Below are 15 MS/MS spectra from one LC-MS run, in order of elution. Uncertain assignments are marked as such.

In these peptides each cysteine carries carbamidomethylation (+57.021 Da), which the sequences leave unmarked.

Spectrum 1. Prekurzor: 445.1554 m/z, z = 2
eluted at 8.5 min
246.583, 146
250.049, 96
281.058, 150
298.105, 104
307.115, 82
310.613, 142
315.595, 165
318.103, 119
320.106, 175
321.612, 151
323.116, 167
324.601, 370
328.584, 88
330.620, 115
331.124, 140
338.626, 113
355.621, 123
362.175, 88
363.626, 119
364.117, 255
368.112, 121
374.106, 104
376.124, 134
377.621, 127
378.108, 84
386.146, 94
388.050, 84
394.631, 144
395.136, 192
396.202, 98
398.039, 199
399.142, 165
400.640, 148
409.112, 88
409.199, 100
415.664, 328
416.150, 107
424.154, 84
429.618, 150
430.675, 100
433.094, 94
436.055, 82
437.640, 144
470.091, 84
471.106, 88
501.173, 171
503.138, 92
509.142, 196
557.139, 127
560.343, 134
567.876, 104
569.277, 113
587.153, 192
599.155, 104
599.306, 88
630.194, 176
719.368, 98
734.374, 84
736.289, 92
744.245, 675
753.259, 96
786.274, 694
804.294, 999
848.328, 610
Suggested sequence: unknown

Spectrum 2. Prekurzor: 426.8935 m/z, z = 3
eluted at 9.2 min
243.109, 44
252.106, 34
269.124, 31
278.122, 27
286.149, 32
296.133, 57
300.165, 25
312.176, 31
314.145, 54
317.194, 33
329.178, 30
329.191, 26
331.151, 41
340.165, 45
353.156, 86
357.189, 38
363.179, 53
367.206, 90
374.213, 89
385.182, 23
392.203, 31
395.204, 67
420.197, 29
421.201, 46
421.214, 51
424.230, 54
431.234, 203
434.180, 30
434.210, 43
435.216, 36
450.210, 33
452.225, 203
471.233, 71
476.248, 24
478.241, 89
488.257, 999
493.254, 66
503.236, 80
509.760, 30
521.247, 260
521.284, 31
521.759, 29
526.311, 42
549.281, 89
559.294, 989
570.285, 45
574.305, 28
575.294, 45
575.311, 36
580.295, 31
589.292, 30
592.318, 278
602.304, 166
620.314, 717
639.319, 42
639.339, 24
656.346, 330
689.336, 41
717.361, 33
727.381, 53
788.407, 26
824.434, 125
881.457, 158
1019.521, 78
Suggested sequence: unidentified
Some peaks fit a peptide that may have been co-isolated: VTGHGPAPAGGGAAR (3+, m/z 425.89): y3 317.194 | y4 374.213 | b4 395.204 | y5 431.234 | b5 452.225 | y6 488.257 | b6 549.281 | y7 559.294 | b7 620.314 | y8 656.346 | y9 727.381 | b9 788.407 | y10 824.434 | y11 881.457

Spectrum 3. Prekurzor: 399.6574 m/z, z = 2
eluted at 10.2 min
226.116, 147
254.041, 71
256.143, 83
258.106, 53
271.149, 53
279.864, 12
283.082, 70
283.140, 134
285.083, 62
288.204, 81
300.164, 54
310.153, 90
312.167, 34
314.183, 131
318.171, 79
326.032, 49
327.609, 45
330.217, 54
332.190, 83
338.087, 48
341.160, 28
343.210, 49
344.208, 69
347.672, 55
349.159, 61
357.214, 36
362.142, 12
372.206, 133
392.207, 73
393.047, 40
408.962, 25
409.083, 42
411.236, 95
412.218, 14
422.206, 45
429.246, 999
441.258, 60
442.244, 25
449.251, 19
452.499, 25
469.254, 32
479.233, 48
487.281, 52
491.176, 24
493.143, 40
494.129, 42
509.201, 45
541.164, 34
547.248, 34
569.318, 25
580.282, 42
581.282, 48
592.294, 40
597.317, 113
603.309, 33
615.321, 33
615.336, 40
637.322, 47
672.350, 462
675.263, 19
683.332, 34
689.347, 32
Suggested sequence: not identified

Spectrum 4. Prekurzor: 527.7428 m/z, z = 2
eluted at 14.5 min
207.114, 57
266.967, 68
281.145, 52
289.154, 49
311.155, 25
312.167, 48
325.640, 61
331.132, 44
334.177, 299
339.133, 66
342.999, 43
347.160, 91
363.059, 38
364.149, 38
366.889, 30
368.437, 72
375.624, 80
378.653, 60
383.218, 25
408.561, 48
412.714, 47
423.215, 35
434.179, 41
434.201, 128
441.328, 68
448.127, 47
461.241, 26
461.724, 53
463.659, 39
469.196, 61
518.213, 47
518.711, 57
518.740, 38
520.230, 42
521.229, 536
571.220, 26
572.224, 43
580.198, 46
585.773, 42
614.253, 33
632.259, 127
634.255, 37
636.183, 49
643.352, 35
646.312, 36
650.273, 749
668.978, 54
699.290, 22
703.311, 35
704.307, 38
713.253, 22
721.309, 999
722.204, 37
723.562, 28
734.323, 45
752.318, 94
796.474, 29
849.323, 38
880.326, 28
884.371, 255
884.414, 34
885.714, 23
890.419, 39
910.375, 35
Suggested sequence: no confident match

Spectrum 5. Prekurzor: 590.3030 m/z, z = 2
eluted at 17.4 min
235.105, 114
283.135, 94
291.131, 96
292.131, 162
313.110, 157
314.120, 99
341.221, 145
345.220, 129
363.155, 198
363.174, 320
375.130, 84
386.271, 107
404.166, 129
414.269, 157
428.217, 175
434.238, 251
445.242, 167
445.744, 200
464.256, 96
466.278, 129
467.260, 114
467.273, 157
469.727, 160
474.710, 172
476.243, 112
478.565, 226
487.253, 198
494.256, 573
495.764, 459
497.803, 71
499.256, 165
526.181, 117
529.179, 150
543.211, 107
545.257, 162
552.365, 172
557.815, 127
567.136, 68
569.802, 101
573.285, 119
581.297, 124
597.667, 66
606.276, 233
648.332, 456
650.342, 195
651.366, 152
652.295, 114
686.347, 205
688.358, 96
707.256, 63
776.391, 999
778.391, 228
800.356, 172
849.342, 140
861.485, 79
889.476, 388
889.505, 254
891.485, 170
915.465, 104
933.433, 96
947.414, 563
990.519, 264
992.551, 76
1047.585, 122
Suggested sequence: unassigned

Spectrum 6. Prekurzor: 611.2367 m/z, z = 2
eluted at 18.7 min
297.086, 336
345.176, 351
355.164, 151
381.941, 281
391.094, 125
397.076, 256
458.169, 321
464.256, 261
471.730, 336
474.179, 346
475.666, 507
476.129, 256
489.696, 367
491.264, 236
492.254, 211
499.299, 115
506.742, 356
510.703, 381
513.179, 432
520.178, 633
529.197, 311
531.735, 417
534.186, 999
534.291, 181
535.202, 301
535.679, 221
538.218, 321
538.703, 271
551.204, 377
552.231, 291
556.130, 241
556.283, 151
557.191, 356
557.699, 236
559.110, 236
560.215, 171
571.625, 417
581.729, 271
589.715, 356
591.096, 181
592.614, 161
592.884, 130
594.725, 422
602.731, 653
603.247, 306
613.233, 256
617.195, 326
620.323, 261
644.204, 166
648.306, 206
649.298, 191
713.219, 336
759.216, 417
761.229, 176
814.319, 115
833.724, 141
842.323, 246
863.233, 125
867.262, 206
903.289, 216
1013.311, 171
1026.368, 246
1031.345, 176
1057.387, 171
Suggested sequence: no peptide assigned

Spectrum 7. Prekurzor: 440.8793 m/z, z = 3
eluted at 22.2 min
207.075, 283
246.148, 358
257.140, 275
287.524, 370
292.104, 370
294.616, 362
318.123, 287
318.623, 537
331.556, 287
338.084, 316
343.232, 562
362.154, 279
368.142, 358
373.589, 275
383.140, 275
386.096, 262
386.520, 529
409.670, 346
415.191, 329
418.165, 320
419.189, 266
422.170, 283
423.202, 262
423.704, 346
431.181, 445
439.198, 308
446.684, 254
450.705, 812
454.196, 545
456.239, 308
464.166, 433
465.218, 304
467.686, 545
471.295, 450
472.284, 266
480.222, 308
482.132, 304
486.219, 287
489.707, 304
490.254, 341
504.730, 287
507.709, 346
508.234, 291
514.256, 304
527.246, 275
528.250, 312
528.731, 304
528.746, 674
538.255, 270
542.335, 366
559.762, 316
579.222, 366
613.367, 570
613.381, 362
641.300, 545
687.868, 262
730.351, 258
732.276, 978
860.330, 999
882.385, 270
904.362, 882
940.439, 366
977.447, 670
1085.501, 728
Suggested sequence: unidentified

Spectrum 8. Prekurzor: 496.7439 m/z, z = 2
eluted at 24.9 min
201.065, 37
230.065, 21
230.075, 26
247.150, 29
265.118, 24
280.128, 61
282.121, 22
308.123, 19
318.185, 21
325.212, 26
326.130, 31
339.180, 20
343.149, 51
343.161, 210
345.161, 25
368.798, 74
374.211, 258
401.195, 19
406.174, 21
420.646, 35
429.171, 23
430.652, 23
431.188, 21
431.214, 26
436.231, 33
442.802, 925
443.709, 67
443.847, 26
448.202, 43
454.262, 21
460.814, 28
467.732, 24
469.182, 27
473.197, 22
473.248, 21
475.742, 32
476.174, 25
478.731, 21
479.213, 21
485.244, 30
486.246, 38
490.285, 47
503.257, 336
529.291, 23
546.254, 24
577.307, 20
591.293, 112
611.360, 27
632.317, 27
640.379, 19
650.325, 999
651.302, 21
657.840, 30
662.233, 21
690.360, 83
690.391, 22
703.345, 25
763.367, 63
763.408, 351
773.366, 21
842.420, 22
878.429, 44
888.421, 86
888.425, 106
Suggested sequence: no confident match

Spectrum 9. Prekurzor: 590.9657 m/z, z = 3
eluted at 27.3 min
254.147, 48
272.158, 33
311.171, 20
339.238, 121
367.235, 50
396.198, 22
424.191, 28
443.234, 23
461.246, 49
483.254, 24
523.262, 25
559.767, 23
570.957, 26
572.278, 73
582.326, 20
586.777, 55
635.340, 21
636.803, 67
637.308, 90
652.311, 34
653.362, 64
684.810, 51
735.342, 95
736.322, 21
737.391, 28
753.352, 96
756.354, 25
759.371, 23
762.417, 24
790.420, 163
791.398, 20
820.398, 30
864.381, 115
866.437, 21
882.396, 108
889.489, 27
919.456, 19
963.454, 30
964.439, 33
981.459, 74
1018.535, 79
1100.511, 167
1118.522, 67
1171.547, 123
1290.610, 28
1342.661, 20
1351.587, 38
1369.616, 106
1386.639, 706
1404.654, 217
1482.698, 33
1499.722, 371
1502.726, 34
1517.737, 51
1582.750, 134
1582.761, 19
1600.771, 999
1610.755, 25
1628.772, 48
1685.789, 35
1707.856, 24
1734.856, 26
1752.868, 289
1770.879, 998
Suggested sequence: unassigned

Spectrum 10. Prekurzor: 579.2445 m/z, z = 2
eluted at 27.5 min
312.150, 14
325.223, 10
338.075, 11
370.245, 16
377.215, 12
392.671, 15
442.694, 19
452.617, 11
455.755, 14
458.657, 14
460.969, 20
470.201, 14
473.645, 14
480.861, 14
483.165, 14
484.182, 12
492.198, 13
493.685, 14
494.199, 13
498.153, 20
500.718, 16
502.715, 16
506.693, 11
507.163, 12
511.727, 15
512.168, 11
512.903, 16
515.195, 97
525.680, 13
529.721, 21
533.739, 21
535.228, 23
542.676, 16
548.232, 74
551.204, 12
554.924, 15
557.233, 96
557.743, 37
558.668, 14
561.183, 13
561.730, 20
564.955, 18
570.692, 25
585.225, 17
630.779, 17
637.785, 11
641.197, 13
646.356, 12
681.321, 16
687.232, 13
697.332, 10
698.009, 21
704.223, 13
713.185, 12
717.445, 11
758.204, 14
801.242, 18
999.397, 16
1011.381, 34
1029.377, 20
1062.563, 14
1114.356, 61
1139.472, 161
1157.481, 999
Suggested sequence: no reliable match

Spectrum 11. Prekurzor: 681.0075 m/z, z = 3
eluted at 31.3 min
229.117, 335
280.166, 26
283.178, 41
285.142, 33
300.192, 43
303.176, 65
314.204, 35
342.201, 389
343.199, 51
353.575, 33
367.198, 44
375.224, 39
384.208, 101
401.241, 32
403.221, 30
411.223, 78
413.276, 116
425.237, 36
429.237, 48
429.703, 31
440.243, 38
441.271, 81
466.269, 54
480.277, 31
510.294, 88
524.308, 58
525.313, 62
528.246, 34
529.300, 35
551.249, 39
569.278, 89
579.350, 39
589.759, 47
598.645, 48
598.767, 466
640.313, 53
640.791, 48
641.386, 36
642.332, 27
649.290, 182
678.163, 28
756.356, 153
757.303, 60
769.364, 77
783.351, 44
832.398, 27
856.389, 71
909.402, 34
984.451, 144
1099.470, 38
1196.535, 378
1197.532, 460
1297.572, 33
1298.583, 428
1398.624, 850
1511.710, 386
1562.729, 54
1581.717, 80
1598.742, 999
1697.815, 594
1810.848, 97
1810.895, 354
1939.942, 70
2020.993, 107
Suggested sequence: no reliable match
Some peaks fit a peptide that may have been co-isolated: VELVSITTPDQSEAEHQR (3+, m/z 680.34): b2 229.117 | y2 303.176 | b3 342.201 | b4 441.271 | y4 569.278 | y5 640.313 | b6 641.386 | y6 769.364 | y7 856.389 | y8 984.451 | y9 1099.470 | y10 1196.535 | y11 1297.572 | y12 1398.624 | y13 1511.710 | y14 1598.742 | y15 1697.815 | y16 1810.895 | y17 1939.942

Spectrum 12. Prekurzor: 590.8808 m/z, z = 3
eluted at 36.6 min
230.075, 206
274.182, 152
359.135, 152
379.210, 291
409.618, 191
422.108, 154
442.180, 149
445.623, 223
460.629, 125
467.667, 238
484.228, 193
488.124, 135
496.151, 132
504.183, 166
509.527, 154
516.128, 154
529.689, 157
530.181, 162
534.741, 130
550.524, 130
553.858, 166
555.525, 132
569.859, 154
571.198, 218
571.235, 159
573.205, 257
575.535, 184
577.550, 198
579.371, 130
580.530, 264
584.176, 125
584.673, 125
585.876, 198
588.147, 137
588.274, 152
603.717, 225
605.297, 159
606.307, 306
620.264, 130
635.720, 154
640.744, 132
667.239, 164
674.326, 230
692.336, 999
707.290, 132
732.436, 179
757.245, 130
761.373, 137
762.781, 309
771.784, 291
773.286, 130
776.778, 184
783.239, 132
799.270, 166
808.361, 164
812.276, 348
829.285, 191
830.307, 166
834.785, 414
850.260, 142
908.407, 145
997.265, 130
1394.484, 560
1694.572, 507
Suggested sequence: none found

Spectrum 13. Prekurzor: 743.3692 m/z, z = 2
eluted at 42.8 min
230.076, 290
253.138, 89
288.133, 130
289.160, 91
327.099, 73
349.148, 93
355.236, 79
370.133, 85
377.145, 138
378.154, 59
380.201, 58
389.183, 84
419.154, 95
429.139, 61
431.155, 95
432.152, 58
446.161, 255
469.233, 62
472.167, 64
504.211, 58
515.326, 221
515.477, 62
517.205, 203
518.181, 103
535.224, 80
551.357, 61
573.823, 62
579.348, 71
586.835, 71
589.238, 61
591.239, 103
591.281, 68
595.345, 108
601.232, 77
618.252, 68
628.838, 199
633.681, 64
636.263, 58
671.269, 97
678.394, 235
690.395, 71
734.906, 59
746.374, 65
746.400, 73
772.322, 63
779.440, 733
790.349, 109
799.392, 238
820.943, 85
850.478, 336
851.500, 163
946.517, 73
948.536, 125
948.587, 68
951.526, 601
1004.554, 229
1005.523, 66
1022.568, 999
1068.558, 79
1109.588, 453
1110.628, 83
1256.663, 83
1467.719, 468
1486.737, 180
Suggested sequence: RCAWAYYLASPK
Chance of being right: 0.50
Could also be: something else (0.50)
Assignments: y5 515.326 | y6 678.394 | b6-18 790.349

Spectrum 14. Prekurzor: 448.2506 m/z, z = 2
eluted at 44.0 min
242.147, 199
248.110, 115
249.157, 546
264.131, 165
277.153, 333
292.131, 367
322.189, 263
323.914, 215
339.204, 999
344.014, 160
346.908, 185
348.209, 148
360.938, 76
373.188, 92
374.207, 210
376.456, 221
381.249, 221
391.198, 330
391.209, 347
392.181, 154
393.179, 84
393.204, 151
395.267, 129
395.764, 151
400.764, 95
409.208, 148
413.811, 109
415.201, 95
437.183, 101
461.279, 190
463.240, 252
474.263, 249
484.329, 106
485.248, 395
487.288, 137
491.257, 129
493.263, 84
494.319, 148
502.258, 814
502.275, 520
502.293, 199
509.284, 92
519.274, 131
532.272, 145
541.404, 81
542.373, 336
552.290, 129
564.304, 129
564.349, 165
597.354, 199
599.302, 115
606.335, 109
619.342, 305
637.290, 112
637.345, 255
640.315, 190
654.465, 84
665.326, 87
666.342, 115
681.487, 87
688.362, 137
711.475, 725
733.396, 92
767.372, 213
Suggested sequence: none found

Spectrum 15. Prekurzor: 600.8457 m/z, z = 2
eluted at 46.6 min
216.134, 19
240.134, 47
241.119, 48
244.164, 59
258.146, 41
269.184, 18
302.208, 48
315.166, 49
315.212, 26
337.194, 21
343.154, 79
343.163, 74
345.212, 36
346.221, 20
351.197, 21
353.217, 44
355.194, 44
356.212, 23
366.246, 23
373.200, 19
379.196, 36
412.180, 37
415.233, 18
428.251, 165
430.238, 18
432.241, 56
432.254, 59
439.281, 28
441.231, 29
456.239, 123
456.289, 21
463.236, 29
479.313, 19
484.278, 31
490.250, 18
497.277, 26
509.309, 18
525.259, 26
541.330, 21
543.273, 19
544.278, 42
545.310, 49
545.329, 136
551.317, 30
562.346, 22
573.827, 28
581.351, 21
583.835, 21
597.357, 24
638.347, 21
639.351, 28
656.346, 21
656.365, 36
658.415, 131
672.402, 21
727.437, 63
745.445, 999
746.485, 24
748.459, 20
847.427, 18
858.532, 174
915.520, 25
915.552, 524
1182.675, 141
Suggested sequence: none found

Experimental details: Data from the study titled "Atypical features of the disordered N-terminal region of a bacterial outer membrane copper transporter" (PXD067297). The sample analysed here came from Caulobacter vibrioides NA1000. Cleavage enzyme: trypsin. The instrument in this experiment was timsTOF Pro.